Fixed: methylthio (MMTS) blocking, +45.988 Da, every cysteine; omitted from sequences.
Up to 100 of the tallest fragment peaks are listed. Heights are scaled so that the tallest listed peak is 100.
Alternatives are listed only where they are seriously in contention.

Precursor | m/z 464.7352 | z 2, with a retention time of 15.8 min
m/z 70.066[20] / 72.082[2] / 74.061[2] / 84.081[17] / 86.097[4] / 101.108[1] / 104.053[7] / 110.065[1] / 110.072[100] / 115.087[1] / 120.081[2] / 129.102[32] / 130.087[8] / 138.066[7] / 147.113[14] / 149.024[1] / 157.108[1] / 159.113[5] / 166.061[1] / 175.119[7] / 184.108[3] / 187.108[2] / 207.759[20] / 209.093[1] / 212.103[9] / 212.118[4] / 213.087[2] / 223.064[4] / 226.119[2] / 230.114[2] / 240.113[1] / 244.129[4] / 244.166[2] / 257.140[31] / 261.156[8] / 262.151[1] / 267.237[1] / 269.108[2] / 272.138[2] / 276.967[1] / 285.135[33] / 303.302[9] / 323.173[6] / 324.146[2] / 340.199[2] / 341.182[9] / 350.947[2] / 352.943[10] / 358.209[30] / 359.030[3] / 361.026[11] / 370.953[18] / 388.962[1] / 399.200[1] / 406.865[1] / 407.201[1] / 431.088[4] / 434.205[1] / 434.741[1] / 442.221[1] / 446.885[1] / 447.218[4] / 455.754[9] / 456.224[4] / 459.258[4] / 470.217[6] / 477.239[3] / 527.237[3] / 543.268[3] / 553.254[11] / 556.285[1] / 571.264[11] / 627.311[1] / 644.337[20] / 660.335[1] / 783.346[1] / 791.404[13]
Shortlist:
  HFGQTPNK, probability 0.99
Elemental formula: C41H61N13O12 | Precursor mass error: -0.4 ppm | Intensity explained: 70% | Bond coverage: 6 of 7 | Precursor neutral mass: 927.456 Da | Residues the ladder does not order: G3-Q4
Peak identities: 110.072 -> immonium H; 285.135 -> b2; 129.102 -> y1-H2O; 257.140 -> a2; 358.209 -> y3; 644.337 -> y6; 70.066 -> immonium P; 84.081 -> immonium K-NH3; 147.113 -> y1; 791.404 -> y7; 571.264 -> b5; 553.254 -> b5-H2O; 212.103 -> PN internal; 341.182 -> y3-NH3; 130.087 -> y1-NH3; 261.156 -> y2; 470.217 -> b4; 459.258 -> y4; 456.224 -> precursor-NH3^2+; 244.129 -> y2-NH3; 184.108 -> PN-CO internal; 543.268 -> a5; 230.114 -> QT internal; 120.081 -> immonium F; 324.146 -> b3-H2O; 340.199 -> y3-H2O; 74.061 -> immonium T; 442.221 -> a4; 101.108 -> immonium K; 627.311 -> y6-NH3; 434.205 -> FGQT internal

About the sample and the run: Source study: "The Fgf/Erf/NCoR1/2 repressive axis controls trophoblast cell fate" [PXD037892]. The specimen is from Mus musculus. Recorded for this sample: strain: TSGFP trophoblast stem cell line; material: trophoblast stem cells; genotype: Tbl1x-3xFlag overexpression; treatment: PD0325901; dose: 3 µM; extract: anti-FLAG co-immunoprecipitation of nuclear extract, on-bead digest; method: Q Exactive HF. Protein digestion was performed with trypsin. Fragmentation method: HCD.